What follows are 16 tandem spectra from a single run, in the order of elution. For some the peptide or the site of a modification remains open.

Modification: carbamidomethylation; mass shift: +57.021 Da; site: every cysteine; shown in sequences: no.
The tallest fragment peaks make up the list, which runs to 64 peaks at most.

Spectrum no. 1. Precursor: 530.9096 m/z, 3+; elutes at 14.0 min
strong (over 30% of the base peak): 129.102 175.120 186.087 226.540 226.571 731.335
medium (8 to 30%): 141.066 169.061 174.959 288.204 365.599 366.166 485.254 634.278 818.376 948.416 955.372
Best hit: ANSGWKESPESNER [90%]
PTMs: none
Chemical formula: C65H99N21O26
Monoisotopic mass: 1589.7070 Da
Precursor error: -0.0 ppm
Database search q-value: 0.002
Protein: Alpha/beta-hydrolase (FOMPIDRAFT_1135699, S8EVL3)
Residues whose order the peaks leave open: A1-N2, S3-E7, E10-E13
Assigned peaks: 175.120 = y1; 186.087 = b2; 731.335 = y6; 818.376 = y7; 169.061 = b2-NH3; 634.278 = y5; 366.166 = y6(2+)

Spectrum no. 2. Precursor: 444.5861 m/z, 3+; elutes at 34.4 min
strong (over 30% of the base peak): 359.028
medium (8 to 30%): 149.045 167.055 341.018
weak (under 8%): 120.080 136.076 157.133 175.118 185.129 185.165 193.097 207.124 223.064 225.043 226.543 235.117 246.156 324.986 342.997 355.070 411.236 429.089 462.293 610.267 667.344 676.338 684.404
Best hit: ALSAAPHPLIDAR [90%]
PTMs: none
Chemical formula: C59H98N18O17
Monoisotopic mass: 1330.7357 Da
Precursor error: +0.6 ppm
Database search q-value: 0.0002
Protein: Peptidase S9 prolyl oligopeptidase catalytic domain-containing protein (FOMPIDRAFT_1024913, S8DYX2)
Residues whose order the peaks leave open: A1-L2, S3-P6, P8-D11
Assigned peaks: 157.133 = a2; 684.404 = y6; 246.156 = y2; 175.118 = y1; 185.129 = b2; 411.236 = y7(2+)

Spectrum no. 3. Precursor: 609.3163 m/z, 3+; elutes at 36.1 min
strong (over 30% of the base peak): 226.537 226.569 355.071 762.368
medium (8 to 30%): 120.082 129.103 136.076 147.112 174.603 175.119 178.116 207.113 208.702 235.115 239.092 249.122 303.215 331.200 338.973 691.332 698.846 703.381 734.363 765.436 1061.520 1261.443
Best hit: RGYWGAALGEPHTVPSK [90%]
PTMs: none
Chemical formula: C83H124N24O23
Monoisotopic mass: 1824.9271 Da
Precursor error: -0.0 ppm
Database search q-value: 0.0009
Residues whose order the peaks leave open: R1-A6, L8-E10, P11-T13, P15-S16
Assigned peaks: 762.368 = b7; 331.200 = y3; 1061.520 = b10; 129.103 = y1-H2O; 147.112 = y1; 691.332 = b6; 698.846 = b13(2+); 136.076 = Y immonium; 765.436 = y7

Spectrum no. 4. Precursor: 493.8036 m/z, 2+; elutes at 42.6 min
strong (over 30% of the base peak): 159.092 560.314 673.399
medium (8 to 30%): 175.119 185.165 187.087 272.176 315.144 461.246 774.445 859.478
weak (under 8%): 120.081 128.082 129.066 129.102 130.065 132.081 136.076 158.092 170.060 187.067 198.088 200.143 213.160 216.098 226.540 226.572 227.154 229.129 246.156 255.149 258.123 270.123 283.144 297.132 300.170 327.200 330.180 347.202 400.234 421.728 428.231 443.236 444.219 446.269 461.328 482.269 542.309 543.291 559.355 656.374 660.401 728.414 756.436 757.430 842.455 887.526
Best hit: VLNTLTGIR [90%]
PTMs: none
Chemical formula: C43H79N13O13
Monoisotopic mass: 985.5920 Da
Precursor error: +0.6 ppm
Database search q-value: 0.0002
Residues whose order the peaks leave open: T6-I8
Assigned peaks: 774.445 = y7; 175.119 = y1; 185.165 = a2; 213.160 = b2; 446.269 = y4; 660.401 = y6; 559.355 = y5; 887.526 = y8; 158.092 = y1-NH3; 327.200 = b3; 756.436 = y7-H2O
Likely also present: GAWIVNTAR [z=2] - 129.066 = b2; 246.156 = y2; 315.144 = b3; 347.202 = y3; 461.246 = y4; 560.314 = y5; 673.399 = y6; 859.478 = y7

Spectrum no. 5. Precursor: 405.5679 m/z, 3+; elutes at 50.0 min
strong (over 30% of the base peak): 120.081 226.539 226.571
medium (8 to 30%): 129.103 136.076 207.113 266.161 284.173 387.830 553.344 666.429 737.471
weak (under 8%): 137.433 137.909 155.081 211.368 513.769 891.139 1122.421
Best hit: FSATAALGVIHK [90%]
PTMs: none
Chemical formula: C56H91N15O15
Monoisotopic mass: 1213.6819 Da
Precursor error: -0.0 ppm
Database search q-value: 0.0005
Residues whose order the peaks leave open: F1-A5, G8-I10, H11-K12
Assigned peaks: 120.081 = F immonium; 553.344 = y5; 284.173 = y2; 666.429 = y6; 737.471 = y7; 207.113 = a2; 266.161 = y2-H2O; 129.103 = y1-H2O

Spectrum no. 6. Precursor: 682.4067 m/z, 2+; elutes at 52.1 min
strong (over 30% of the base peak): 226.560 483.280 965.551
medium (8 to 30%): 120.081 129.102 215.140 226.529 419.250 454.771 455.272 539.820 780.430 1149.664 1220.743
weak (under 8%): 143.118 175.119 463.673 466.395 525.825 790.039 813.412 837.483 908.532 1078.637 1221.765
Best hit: ITARPAVQAGIAVP [90%]
PTMs: none
Chemical formula: C61H106N18O17
Monoisotopic mass: 1362.7983 Da
Precursor error: +0.4 ppm
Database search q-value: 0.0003
Protein: Glutathione S-transferase C-terminal-like protein (FOMPIDRAFT_161269, S8FX65)
Residues whose order the peaks leave open: I1-T2, A3-Q8, V13-P14
Assigned peaks: 965.551 = b10; 483.280 = b10(2+); 1149.664 = b12; 419.250 = b8(2+); 455.272 = b9(2+) iso1; 539.820 = b11(2+); 215.140 = b2; 454.771 = b9(2+); 1078.637 = b11; 908.532 = b9; 837.483 = b8

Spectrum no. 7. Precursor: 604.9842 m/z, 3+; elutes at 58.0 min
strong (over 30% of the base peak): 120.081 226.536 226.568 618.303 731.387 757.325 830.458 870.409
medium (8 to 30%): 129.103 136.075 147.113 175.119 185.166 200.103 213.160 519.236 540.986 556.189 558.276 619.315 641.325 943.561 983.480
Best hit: RGENDGQLLVLVSCPR [90%]
PTMs: only the fixed ones
Chemical formula: C75H129N25O25S
Monoisotopic mass: 1811.9312 Da
Precursor error: -0.2 ppm
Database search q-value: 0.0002
Protein: DUF590-domain-containing protein (FOMPIDRAFT_1049266, S8FS07)
Residues whose order the peaks leave open: R1-Q7, S13-P15
Assigned peaks: 757.325 = b7; 731.387 = y6; 830.458 = y7; 870.409 = b8; 618.303 = y5; 175.119 = y1; 185.166 = internal LV-CO; 519.236 = y4; 213.160 = internal LV

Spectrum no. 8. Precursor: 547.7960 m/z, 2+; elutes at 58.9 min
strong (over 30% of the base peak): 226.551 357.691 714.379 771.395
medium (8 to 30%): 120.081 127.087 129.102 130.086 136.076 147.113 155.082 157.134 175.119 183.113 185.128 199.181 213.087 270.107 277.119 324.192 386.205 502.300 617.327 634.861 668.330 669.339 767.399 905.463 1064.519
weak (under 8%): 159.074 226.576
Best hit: (-17.03)-QVLGPDGANIK [99%]
PTMs: cyclisation to pyroglutamate on the N-terminus
Chemical formula: C48H79N13O16
Monoisotopic mass: 1093.5768 Da
Precursor error: +0.6 ppm
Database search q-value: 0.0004
Residues whose order the peaks leave open: Q1-L3, G7-I10
Assigned peaks: 357.691 = y7(2+); 771.395 = y8; 714.379 = y7; 129.102 = y1-H2O; 147.113 = y1; 502.300 = y5; 617.327 = y6; 386.205 = y8(2+); 324.192 = b3; 183.113 = a2; 270.107 = internal GPD; 130.086 = y1-NH3

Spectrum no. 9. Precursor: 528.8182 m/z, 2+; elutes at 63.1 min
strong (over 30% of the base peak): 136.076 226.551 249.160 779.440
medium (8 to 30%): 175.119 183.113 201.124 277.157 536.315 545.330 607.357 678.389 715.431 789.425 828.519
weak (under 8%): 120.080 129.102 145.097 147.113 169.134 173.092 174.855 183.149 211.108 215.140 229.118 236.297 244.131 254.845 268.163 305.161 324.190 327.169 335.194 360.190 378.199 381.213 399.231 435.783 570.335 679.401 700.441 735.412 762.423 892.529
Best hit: EVLGLPLSTK [99%]
PTMs: none
Chemical formula: C48H85N11O15
Monoisotopic mass: 1055.6227 Da
Precursor error: -0.8 ppm
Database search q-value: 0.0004
Protein: Proteasome subunit beta (FOMPIDRAFT_1022687, S8EE17)
Residues whose order the peaks leave open: E1-V2, G4-L5, P6-L7, S8-T9
Assigned peaks: 545.330 = y5; 201.124 = a2; 715.431 = y7; 828.519 = y8; 381.213 = b4-H2O; 211.108 = b2-H2O; 229.118 = b2; 324.190 = b3-H2O; 129.102 = y1-H2O; 335.194 = y3; 147.113 = y1
Likely also present: YLTAATIFR [z=2] - 175.119 = y1; 277.157 = b2; 536.315 = y4; 607.357 = y5; 678.389 = y6; 779.440 = y7; 892.529 = y8

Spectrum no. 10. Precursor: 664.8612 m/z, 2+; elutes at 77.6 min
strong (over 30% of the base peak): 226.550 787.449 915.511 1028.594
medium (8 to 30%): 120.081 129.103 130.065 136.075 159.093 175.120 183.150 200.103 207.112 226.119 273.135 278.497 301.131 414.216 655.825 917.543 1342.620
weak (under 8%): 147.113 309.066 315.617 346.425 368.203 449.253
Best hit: NWLQPTLAVMR [90%]
PTMs: none
Chemical formula: C60H97N17O15S
Monoisotopic mass: 1327.7071 Da
Precursor error: +0.6 ppm
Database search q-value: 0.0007
Protein: J domain-containing protein (FOMPIDRAFT_1163660, S8E3M0)
Residues whose order the peaks leave open: N1-W2, P5-M10
Assigned peaks: 787.449 = y7; 915.511 = y8; 1028.594 = y9; 273.135 = a2; 301.131 = b2; 414.216 = b3; 226.119 = internal QP; 175.120 = y1; 159.093 = W immonium; 449.253 = y8-H2O(2+)

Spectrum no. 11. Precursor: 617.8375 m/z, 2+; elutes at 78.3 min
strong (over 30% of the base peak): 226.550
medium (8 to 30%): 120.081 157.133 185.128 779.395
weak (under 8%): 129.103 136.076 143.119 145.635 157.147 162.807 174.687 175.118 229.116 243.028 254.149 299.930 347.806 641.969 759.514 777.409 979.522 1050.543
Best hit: ALASLFDQLEK [90%]
PTMs: none
Chemical formula: C56H91N13O18
Monoisotopic mass: 1233.6605 Da
Precursor error: -0.0 ppm
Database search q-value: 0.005
Protein: Acyltransferase (FOMPIDRAFT_146865, S8DL32)
Residues whose order the peaks leave open: A1-L2, S4-L5, F6-K11
Assigned peaks: 157.133 = a2; 185.128 = b2; 120.081 = F immonium; 779.395 = y6; 979.522 = y8; 129.103 = y1-H2O; 1050.543 = y9

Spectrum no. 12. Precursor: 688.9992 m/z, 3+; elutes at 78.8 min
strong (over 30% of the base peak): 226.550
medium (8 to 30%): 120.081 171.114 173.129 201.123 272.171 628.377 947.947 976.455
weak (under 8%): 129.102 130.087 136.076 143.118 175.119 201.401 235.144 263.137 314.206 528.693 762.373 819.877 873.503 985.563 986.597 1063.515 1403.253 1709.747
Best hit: LGGSLDWDRVAFTMDEPR [60%]
Assigned peaks: 272.171 = y2; 120.081 = F immonium; 976.455 = y17(2+); 947.947 = y16(2+); 171.114 = b2; 175.119 = y1; 143.118 = a2

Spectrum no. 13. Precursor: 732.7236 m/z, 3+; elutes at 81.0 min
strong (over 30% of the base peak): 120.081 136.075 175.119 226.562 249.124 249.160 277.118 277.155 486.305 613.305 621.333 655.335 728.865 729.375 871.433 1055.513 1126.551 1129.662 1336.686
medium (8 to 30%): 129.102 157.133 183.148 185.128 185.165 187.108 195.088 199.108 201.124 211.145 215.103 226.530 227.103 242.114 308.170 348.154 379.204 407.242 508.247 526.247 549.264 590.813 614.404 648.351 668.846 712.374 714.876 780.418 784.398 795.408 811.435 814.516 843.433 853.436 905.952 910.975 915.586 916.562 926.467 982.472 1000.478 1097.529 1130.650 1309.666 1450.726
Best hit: YIVDFDSNIDVTSLKPTLR [90%]
PTMs: none
Chemical formula: C99H158N24O32
Monoisotopic mass: 2195.1474 Da
Precursor error: +0.7 ppm
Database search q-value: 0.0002
Protein: 26S proteasome regulatory subunit 8 homolog (FOMPIDRAFT_160050, S8FEP9)
Residues whose order the peaks leave open: Y1-I2, D4-I9, D10-T12, S13-L14, P16-L18
Assigned peaks: 120.081 = F immonium; 249.160 = a2; 136.075 = Y immonium; 277.155 = b2; 486.305 = y4; 1129.662 = y10; 175.119 = y1; 814.516 = y7; 910.975 = y16(2+); 614.404 = y5

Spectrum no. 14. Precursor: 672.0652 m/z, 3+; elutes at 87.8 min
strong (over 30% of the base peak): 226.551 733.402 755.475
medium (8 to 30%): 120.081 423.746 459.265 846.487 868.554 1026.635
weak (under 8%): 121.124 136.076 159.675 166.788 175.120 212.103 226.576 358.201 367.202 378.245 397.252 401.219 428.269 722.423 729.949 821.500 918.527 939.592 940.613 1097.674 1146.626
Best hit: RFATVSALAASALPSLVLAR [90%]
PTMs: none
Chemical formula: C91H156N26O25
Monoisotopic mass: 2013.1735 Da
Precursor error: +0.1 ppm
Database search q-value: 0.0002
Residues whose order the peaks leave open: R1-A7, P14-A19
Assigned peaks: 755.475 = y7; 733.402 = b7; 846.487 = b8; 120.081 = F immonium; 423.746 = b8(2+); 459.265 = b9(2+); 868.554 = y8; 1026.635 = y10; 378.245 = y7(2+); 367.202 = b7(2+); 939.592 = y9; 1146.626 = b12; 175.120 = y1; 1097.674 = y11; 358.201 = b7-H2O(2+)

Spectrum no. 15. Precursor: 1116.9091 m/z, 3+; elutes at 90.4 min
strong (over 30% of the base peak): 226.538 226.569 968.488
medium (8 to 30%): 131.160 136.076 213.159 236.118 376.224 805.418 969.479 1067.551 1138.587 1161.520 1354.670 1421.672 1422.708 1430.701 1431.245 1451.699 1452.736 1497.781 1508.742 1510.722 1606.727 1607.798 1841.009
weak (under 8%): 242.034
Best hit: VLYLGAASGTSVSHVADIVGPEGTVYAVEFSPR [90%]
PTMs: none
Chemical formula: C151H234N38O48
Monoisotopic mass: 3347.7038 Da
Precursor error: +0.5 ppm
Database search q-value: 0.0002
Protein: rRNA 2'-O-methyltransferase fibrillarin (FOMPIDRAFT_1168642, S8DS06)
Residues whose order the peaks leave open: V1-L2, G5-I18, E22-T24, A27-R33
Assigned peaks: 968.488 = y8; 1508.742 = y14; 1067.551 = y9; 376.224 = b3; 136.076 = Y immonium; 213.159 = b2; 1607.798 = y15; 1430.701 = y29(2+); 805.418 = y7; 1451.699 = y13; 1354.670 = y12; 1841.009 = b19

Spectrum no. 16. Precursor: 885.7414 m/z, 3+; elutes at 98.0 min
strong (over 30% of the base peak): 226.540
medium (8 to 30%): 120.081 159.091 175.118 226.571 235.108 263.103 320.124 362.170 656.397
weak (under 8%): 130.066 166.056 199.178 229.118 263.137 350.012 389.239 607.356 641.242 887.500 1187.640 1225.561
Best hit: DFVEAPSQM(+15.99)LENWCFEPAVLEK [60%]
Assigned peaks: 263.103 = b2; 235.108 = a2; 656.397 = y6; 120.081 = F immonium; 159.091 = W immonium; 362.170 = b3; 389.239 = y3; 130.066 = y2-NH3(2+)

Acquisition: Sample source (organism): Fomitopsis pinicola. Proteins run briefly into SDS-PAGE, excised as a single band, trypsin digested; peptides analysed by LC-MS/MS on an Orbitrap (Q-Exactive HF / Exploris 480). Proteolysis was carried out with trypsin. Analysis was carried out on Orbitrap Exploris 480.